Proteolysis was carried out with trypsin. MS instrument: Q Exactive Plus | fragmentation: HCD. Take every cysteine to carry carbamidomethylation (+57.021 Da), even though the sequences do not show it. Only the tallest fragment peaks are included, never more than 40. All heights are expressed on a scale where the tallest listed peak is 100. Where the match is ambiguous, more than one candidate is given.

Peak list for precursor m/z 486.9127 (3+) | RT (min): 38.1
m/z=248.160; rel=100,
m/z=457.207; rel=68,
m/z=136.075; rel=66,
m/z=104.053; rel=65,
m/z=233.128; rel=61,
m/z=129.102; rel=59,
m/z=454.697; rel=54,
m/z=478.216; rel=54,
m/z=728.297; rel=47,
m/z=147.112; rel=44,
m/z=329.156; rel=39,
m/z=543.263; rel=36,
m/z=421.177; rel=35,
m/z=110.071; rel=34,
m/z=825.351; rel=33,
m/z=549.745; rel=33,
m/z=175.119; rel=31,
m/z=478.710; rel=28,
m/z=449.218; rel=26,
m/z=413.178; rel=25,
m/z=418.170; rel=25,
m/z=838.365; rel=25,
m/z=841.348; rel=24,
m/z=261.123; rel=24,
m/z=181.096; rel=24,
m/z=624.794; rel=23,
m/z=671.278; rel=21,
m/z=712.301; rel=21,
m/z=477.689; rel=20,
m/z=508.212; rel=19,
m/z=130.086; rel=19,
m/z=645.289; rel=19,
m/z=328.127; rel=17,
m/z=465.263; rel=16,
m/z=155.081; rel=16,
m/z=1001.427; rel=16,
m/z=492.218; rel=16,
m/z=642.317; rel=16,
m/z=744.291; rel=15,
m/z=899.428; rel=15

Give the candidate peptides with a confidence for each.
LPYSVEQHAADTK 0.99

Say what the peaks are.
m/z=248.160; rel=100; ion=y2,
m/z=457.207; rel=68; ion=?,
m/z=136.075; rel=66; ion=Imm-Y,
m/z=104.053; rel=65; ion=?,
m/z=233.128; rel=61; ion=?,
m/z=129.102; rel=59; ion=y1-18,
m/z=454.697; rel=54; ion=?,
m/z=478.216; rel=54; ion=?,
m/z=728.297; rel=47; ion=?,
m/z=147.112; rel=44; ion=y1,
m/z=329.156; rel=39; ion=?,
m/z=543.263; rel=36; ion=y10^2,
m/z=421.177; rel=35; ion=?,
m/z=110.071; rel=34; ion=Imm-H,
m/z=825.351; rel=33; ion=?,
m/z=549.745; rel=33; ion=?,
m/z=175.119; rel=31; ion=?,
m/z=478.710; rel=28; ion=?,
m/z=449.218; rel=26; ion=y12^3,
m/z=413.178; rel=25; ion=?,
m/z=418.170; rel=25; ion=?,
m/z=838.365; rel=25; ion=?,
m/z=841.348; rel=24; ion=?,
m/z=261.123; rel=24; ion=?,
m/z=181.096; rel=24; ion=?,
m/z=624.794; rel=23; ion=y11^2,
m/z=671.278; rel=21; ion=?,
m/z=712.301; rel=21; ion=?,
m/z=477.689; rel=20; ion=?,
m/z=508.212; rel=19; ion=?,
m/z=130.086; rel=19; ion=y1-17,
m/z=645.289; rel=19; ion=?,
m/z=328.127; rel=17; ion=?,
m/z=465.263; rel=16; ion=?,
m/z=155.081; rel=16; ion=?,
m/z=1001.427; rel=16; ion=?,
m/z=492.218; rel=16; ion=?,
m/z=642.317; rel=16; ion=y6,
m/z=744.291; rel=15; ion=?,
m/z=899.428; rel=15; ion=?